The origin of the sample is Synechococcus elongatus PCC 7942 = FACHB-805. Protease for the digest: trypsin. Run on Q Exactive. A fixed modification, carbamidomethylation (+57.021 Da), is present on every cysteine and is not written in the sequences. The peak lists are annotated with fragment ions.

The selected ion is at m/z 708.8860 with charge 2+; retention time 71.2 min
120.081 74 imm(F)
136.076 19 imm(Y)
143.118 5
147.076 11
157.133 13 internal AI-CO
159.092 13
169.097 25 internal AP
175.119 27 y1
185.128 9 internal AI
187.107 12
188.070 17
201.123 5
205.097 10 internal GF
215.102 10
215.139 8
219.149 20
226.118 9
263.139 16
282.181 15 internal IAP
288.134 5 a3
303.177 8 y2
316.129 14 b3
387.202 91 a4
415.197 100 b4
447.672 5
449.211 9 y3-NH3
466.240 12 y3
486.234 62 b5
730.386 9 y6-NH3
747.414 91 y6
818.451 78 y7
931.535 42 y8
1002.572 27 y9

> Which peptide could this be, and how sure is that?
[Gln->pyro-Glu]-QGFVAIAPAIYQR
Certainty: very high
Lower-ranked matches: -

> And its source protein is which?
Carboxymethylenebutenolidase (Synpcc7942_0089, Q31S48), residues 58 to 70.

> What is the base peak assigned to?
Identity of m/z 415.197: b4 - the first 4 residues (QGFV), charge 1+.

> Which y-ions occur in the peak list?
y1, y2, y3, y6, y7, y8 and y9.